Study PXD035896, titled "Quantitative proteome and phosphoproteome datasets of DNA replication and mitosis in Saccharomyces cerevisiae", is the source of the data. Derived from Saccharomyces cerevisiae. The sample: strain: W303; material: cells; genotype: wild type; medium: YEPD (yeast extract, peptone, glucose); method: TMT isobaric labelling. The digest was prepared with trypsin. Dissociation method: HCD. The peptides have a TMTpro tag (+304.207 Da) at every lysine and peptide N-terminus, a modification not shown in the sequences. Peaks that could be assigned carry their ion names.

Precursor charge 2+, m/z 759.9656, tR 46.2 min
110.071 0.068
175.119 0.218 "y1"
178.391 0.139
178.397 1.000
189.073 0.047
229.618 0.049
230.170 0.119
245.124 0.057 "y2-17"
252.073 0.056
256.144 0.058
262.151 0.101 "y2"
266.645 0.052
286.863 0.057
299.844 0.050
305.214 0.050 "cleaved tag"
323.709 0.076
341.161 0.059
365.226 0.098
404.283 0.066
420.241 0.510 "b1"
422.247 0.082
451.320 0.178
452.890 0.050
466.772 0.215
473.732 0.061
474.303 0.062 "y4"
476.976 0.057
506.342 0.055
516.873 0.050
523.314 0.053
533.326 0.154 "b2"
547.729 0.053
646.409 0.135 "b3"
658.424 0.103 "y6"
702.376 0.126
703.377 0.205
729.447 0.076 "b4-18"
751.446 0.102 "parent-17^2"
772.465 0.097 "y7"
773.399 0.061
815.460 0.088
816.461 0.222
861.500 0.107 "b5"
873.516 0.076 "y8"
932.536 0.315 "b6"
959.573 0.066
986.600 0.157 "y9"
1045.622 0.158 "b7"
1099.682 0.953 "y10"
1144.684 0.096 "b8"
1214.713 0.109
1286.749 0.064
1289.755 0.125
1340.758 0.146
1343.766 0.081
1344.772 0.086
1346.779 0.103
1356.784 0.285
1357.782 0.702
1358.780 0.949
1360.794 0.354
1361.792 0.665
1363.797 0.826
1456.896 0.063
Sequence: DILTNAIVISR (0.99)
Elemental formula: C61[13C]7H120N16[15N]2O20
Error: +4.3 ppm
Share of listed intensity explained: 30%
Species: Saccharomyces cerevisiae
Residues the ladder does not order: none